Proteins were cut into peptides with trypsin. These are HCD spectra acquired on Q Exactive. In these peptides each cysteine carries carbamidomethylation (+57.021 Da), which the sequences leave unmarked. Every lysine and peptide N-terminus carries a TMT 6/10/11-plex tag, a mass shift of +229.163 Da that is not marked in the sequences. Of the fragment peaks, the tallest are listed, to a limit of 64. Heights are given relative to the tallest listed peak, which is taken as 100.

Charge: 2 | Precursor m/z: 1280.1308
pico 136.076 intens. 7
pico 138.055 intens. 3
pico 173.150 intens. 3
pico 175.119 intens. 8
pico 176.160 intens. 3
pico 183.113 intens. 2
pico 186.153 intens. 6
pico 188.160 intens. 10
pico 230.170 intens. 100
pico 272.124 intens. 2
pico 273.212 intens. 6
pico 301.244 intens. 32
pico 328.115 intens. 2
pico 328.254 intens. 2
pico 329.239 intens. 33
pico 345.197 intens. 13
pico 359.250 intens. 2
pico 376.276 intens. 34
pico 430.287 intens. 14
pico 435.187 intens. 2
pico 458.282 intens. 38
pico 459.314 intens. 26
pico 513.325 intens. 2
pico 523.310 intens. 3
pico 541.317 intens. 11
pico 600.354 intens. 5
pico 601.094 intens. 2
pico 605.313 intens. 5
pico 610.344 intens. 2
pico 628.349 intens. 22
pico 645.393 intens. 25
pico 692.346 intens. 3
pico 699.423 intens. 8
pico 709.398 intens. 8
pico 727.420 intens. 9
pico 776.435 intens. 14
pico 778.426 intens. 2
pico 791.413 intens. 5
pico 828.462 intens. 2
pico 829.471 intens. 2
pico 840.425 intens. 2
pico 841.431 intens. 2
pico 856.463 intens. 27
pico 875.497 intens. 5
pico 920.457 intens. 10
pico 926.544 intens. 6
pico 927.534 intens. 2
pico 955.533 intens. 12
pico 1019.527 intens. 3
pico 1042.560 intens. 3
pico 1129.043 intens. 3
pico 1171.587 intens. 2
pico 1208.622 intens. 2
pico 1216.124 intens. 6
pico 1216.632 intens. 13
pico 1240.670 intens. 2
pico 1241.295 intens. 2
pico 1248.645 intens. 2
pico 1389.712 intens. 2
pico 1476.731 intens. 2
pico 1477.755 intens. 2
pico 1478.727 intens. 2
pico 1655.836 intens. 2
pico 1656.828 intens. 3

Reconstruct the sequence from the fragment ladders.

Precursor at m/z 1280.1308 and 2+, hence neutral mass 2558.247 Da.

y series from the C-terminal end, starting value H2O + H+ (19.018):
y1 376.276: +357.258 = K(+229.16)
y2 523.310: +147.034 = M(+15.99)
y3 709.398: +186.088 = W
y4 840.425: +131.027 = M
Taking the last y ion from MH+ leaves 1718.83 = a gap, not read here

The b series goes from the N-terminus, and its starting value is a proton (1.007):
b1 329.239: +328.232 = V with the terminal +229.16
b2 458.282: +129.043 = E
b3 605.313: +147.031 = M(+15.99)
b4 692.346: +87.033 = S
b5 791.413: +99.067 = V
b6 920.457: +129.044 = E
b7 1019.527: +99.070 = V

Given the precursor mass, the b ion at 1019.527 and the y ion at 840.425 break bonds that are 700.31 apart: a gap, not read here

Combined: VEM(+15.99)SVEV[700.31]MWM(+15.99)K. These steps give only the mass of each gap.

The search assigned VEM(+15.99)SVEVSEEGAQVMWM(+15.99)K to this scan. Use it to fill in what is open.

700.31 Da is SEEGAQV, whose residues add up to 700.303.
The peptide's calculated mass is 2558.247 Da.

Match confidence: almost certain, 99%
Annotated peaks: 230.170 is whole tag, 458.282 is b2, 376.276 is y1, 329.239 is b1, 301.244 is a1, 856.463 is b6-CH4SO, 459.314 is y2-CH4SO, 645.393 is y3-CH4SO, 628.349 is b4-CH4SO, 776.435 is y4-CH4SO, 430.287 is a2, 955.533 is b7-CH4SO, 541.317 is b3-CH4SO, 920.457 is b6, 727.420 is b5-CH4SO, 709.398 is y3, 791.413 is b5, 875.497 is y5-CH4SO, 605.313 is b3, 1042.560 is b8-CH4SO, 692.346 is b4, 523.310 is y2, 1656.828 is b14-CH4SO isotope, 1019.527 is b7, 1476.731 is y11-CH4SO, 359.250 is y1-NH3, 841.431 is y4 isotope, 1655.836 is b14-CH4SO, 840.425 is y4